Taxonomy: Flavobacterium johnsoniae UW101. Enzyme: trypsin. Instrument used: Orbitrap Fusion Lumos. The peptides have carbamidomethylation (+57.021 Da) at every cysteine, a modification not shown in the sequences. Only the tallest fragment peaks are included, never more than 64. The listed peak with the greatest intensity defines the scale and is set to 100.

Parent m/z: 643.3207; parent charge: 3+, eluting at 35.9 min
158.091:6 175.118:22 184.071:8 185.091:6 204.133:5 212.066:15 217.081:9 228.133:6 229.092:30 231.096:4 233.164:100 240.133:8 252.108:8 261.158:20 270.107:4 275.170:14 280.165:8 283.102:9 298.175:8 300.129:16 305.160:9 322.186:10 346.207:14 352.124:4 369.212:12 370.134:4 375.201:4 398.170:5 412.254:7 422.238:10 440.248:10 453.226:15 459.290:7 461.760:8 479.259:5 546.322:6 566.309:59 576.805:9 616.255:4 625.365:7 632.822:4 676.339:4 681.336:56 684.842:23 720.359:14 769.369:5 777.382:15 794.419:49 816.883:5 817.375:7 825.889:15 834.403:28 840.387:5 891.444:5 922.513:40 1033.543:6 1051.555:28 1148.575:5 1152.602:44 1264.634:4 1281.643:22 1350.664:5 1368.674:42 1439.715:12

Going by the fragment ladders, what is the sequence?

Precursor m/z 643.3207, charge 3+, neutral mass 1926.940 Da.

Stepping through the y ions from the C-terminus, beginning from water plus a proton (19.018):
y1 175.118: +156.100 = R
y2 322.186: +147.068 = F
y3 453.226: +131.040 = M
y4 566.309: +113.083 = L/I
y5 681.336: +115.027 = D
y6 794.419: +113.083 = L/I
y7 922.513: +128.094 = K
y8 1051.555: +129.042 = E
y9 1152.602: +101.047 = T
y10 1281.643: +129.041 = E
y11 1368.674: +87.031 = S
y12 1439.715: +71.041 = A
How far from the last y ion to MH+? 488.23 = a gap that this step does not resolve

Stepping through the b ions from the N-terminus, beginning from a proton (1.007):
b2 261.158: +260.151 = a gap that fits F + L/I (order open)
b3 375.201: +114.043 = N

Across the two ladders, b 375.201 to the complement of y 1439.715: 114.04 = N

Putting the steps together: <gap 260.151>NNASETEKLDLMFR. This is not a full sequence. Any L could be I.

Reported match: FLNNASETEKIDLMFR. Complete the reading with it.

The gap of 260.151 is FL, calculated 260.152.
Total: 1926.951 Da calculated, 1926.940 Da from the precursor.

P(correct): 0.99
Ion assignments:
158.091,y1-NH3
175.118,y1
217.081,int. SE
228.133,int. LN
229.092,int. NN
231.096,int. ET
233.164,a2
261.158,b2
300.129,int. NNA
305.160,y2-NH3
322.186,y2
375.201,b3
453.226,y3
461.760,y7²⁺
566.309,y4
576.805,y9²⁺
681.336,y5
684.842,y11²⁺
720.359,y12²⁺
777.382,y13²⁺
794.419,y6
825.889,y14-NH3²⁺
834.403,y14²⁺
922.513,y7
1033.543,y8-H2O
1051.555,y8
1152.602,y9
1281.643,y10
1350.664,y11-H2O
1368.674,y11
1439.715,y12